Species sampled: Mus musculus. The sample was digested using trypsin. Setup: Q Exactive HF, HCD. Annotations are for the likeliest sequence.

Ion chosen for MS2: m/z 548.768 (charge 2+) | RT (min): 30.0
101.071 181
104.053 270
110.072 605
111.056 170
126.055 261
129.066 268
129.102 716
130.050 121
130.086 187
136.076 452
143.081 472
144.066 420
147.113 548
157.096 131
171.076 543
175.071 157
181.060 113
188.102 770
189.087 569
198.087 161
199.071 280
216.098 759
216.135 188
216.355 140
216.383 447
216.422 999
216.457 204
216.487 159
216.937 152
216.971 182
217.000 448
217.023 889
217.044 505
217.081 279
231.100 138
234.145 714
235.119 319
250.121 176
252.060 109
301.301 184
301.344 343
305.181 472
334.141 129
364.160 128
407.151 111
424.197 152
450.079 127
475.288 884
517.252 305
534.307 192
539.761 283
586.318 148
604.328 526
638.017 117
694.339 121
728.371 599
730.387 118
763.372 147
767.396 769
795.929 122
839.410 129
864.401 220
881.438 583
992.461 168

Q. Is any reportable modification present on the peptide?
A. The answer is no.

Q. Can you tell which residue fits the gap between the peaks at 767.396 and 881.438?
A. The separation is 114.042, consistent with asparagine (N) at residue mass 114.043.

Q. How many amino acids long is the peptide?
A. 10 residues.

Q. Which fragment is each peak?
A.
mz,ion
147.113,y1+
234.145,y2+
305.181,y3+
475.288,y5+
604.328,y6+
767.396,y7+
881.438,y8+
216.098,b2+
129.102,y1-H2O+
130.086,y1-NH3+
216.135,y2-H2O+
586.318,y6-H2O+
198.087,b2-H2O+
199.071,b2-NH3+
188.102,a2+
539.761,prec-H2O++
136.076,imm. Y

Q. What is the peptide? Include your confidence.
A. NTNYEGLASK (99%)

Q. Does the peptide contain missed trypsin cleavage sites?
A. No missed sites.

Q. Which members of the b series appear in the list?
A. b2.

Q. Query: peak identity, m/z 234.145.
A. m/z 234.145 is due to y2+, that is, the last 2 residues (SK), charge 1+.

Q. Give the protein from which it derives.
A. Diacylglycerol kinase epsilon (Dgke, Q9R1C6), residues 200 to 209; number of other genes with the same peptide: 1.